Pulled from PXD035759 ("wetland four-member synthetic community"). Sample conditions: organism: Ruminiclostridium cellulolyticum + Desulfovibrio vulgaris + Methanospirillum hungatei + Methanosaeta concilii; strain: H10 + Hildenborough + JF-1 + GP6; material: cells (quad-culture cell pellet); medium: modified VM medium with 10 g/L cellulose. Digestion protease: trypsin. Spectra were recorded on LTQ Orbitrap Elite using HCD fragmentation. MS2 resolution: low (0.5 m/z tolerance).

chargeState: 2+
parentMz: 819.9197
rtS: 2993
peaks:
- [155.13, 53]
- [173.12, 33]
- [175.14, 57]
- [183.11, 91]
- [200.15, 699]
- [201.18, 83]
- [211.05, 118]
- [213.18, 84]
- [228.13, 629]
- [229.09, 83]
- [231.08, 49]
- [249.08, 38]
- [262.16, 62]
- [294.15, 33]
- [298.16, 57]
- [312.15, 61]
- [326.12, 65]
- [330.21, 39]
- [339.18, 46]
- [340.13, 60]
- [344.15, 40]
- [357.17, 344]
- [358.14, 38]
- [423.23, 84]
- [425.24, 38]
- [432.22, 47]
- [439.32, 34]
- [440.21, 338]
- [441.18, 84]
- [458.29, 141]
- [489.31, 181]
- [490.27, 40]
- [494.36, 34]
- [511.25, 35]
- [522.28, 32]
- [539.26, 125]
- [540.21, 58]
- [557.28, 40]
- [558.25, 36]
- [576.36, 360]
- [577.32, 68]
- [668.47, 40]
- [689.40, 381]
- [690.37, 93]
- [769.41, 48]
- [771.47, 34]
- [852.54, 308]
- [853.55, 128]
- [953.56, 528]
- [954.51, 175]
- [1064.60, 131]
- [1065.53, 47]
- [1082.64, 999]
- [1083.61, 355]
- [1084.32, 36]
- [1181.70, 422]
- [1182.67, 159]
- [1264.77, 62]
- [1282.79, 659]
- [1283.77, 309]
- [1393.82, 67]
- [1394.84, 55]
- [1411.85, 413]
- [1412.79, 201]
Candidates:
- NLETVETYLSGGLSR: 99%
Theoretical neutral mass: 1637.8261 Da | Mass error: -0.7 ppm | Intensity explained: 86% | Backbone bonds with an ion: 12 of 14 | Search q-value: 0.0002 | Source protein: 1-(5-phosphoribosyl)-5-[(5-phosphoribosylamino)methylideneamino] imidazole-4-carboxamide isomerase (hisA, B8I5V5) | Location: 85-99 | Taxon: Ruminiclostridium cellulolyticum | Measured neutral mass: 1637.825 Da
Fragment matches:
m/z 175.14: y_1
m/z 200.15: a_2
m/z 211.05: b_2-NH3
m/z 228.13: b_2
m/z 262.16: y_2
m/z 339.18: b_3-H2O
m/z 340.13: b_3-NH3
m/z 357.17: b_3
m/z 358.14: b_3 iso1
m/z 432.22: y_4
m/z 440.21: b_4-H2O
m/z 458.29: b_4
m/z 489.31: y_5
m/z 490.27: y_5 iso1
m/z 539.26: b_5-H2O
m/z 557.28: b_5
m/z 576.36: y_6
m/z 577.32: y_6 iso1
m/z 668.47: b_6-H2O
m/z 689.40: y_7
m/z 690.37: y_7 iso1
m/z 769.41: b_7-H2O
m/z 852.54: y_8
m/z 853.55: y_8 iso1
m/z 953.56: y_9
m/z 954.51: y_9 iso1
m/z 1064.60: y_10-H2O
m/z 1082.64: y_10
m/z 1083.61: y_10 iso1
m/z 1181.70: y_11
m/z 1182.67: y_11 iso1
m/z 1282.79: y_12
m/z 1283.77: y_12 iso1
m/z 1393.82: y_13-H2O
m/z 1394.84: y_13-H2O iso1
m/z 1411.85: y_13
m/z 1412.79: y_13 iso1